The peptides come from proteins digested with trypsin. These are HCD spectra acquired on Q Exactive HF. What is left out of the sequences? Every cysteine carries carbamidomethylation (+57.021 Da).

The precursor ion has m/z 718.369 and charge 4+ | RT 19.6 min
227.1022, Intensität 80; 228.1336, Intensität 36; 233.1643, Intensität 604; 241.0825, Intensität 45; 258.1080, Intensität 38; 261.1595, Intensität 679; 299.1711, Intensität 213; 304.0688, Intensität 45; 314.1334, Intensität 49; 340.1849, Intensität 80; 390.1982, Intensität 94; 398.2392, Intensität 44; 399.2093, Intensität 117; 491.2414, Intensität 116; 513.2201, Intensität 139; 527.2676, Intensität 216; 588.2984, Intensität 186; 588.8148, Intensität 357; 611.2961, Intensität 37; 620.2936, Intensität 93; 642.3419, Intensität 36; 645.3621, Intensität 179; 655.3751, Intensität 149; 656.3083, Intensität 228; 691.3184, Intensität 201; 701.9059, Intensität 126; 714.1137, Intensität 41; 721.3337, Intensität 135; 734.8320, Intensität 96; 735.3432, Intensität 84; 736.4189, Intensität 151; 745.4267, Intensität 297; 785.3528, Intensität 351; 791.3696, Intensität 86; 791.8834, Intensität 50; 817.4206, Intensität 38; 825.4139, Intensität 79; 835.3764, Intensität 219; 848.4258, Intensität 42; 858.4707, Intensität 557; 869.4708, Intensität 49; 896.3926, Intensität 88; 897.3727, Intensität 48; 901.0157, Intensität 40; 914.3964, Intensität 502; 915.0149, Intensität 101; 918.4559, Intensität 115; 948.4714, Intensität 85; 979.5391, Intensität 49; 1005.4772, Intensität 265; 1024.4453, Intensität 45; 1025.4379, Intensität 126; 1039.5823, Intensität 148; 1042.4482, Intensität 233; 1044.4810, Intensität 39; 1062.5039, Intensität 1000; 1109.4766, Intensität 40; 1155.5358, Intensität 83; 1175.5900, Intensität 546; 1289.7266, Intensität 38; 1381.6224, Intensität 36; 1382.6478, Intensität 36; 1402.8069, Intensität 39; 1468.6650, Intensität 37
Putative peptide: GQIVKVEDGLHIISPELQEEEQSHR
Assignment confidence: 0.99
Modified residues: none
Formula: C123H200N36O43
Calculated mass: 2869.4570 Da
Explained intensity: 52%
Cleavages seen: 15 of 24
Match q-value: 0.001
Observed mass: 2869.447 Da
Stretches of unproven order: G1-I3, K5-D8, G9-L10, P15-E16, S23-R25
Fragment matches:
227.1022, Intensität 80 = PE internal; 228.1336, Intensität 36 = none; 233.1643, Intensität 604 = none; 241.0825, Intensität 45 = none; 258.1080, Intensität 38 = QE internal; 261.1595, Intensität 679 = none; 299.1711, Intensität 213 = b3; 304.0688, Intensität 45 = none; 314.1334, Intensität 49 = SPE internal; 340.1849, Intensität 80 = PEL internal; 390.1982, Intensität 94 = none; 398.2392, Intensität 44 = b4; 399.2093, Intensität 117 = y3; 491.2414, Intensität 116 = none; 513.2201, Intensität 139 = y8-NH3^2; 527.2676, Intensität 216 = y4; 588.2984, Intensität 186 = none; 588.8148, Intensität 357 = b11^2; 611.2961, Intensität 37 = y15^3; 620.2936, Intensität 93 = none; 642.3419, Intensität 36 = none; 645.3621, Intensität 179 = b12^2; 655.3751, Intensität 149 = none; 656.3083, Intensität 228 = y5; 691.3184, Intensität 201 = y11^2; 701.9059, Intensität 126 = b13^2; 714.1137, Intensität 41 = parent-NH3^4; 721.3337, Intensität 135 = none; 734.8320, Intensität 96 = y12^2; 735.3432, Intensität 84 = none; 736.4189, Intensität 151 = b14-H2O^2; 745.4267, Intensität 297 = b14^2; 785.3528, Intensität 351 = y6; 791.3696, Intensität 86 = y13^2; 791.8834, Intensität 50 = none; 817.4206, Intensität 38 = none; 825.4139, Intensität 79 = none; 835.3764, Intensität 219 = none; 848.4258, Intensität 42 = none; 858.4707, Intensität 557 = b16^2; 869.4708, Intensität 49 = b8; 896.3926, Intensität 88 = y7-H2O; 897.3727, Intensität 48 = y7-NH3; 901.0157, Intensität 40 = none; 914.3964, Intensität 502 = y7; 915.0149, Intensität 101 = b17^2; 918.4559, Intensität 115 = none; 948.4714, Intensität 85 = none; 979.5391, Intensität 49 = none; 1005.4772, Intensität 265 = none; 1024.4453, Intensität 45 = y8-H2O; 1025.4379, Intensität 126 = y8-NH3; 1039.5823, Intensität 148 = b10; 1042.4482, Intensität 233 = y8; 1044.4810, Intensität 39 = none; 1062.5039, Intensität 1000 = none; 1109.4766, Intensität 40 = none; 1155.5358, Intensität 83 = y9; 1175.5900, Intensität 546 = none; 1289.7266, Intensität 38 = b12; 1381.6224, Intensität 36 = y11; 1382.6478, Intensität 36 = none; 1402.8069, Intensität 39 = b13; 1468.6650, Intensität 37 = y12